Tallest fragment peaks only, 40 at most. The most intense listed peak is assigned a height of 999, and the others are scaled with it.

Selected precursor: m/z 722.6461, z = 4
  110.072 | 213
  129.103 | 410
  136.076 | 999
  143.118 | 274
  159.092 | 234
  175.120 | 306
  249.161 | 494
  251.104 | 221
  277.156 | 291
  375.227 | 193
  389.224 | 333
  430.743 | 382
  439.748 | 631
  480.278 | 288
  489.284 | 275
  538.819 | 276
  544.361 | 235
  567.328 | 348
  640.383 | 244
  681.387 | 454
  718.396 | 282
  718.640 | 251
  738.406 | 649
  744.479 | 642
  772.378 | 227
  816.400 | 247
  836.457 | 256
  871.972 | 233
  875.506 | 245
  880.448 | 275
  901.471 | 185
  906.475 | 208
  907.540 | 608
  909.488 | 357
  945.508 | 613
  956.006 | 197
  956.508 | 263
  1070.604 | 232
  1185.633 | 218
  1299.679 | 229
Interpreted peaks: 175.120 -> y1, 544.361 -> y4, 744.479 -> y6, 907.540 -> y7, 1070.604 -> y8, 1185.633 -> y9, 1299.679 -> y10, 906.475 -> y15 2+, 956.006 -> y16 2+, 640.383 -> b6, 389.224 -> b7 2+, 439.748 -> b8 2+, 489.284 -> b9 2+, 538.819 -> b10 2+, 567.328 -> b11 2+, 681.387 -> b13 2+, 738.406 -> b14 2+, 909.488 -> b17 2+, 430.743 -> b8-H2O 2+, 480.278 -> b9-H2O 2+, 718.396 -> precursor-NH3 4+, 251.104 -> internal-YS, 110.072 -> imm H, 136.076 -> imm Y, 718.640 -> precursor-NH3 4+ iso1, 956.508 -> y16 2+ iso1
Proposed sequence: RLLAEGHTVVGLDNLNDYYSIQLKR
How sure: 99%
Other possibilities: n/a
Formula: C128H207N37O39
Cleavages seen: 15 of 24
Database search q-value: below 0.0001
Organism: Nitratidesulfovibrio vulgaris
Precursor neutral mass: 2886.555 Da
Stretches of unproven order: R1-G6, L12-D13, S20-I21, Q22-K24

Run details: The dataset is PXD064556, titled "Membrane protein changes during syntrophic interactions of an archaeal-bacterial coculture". Organisms in this study: Nitratidesulfovibrio vulgaris str. Hildenborough and Methanococcus maripaludis S2. Enzyme used for proteolysis: trypsin. These are HCD spectra acquired on Orbitrap Exploris 480.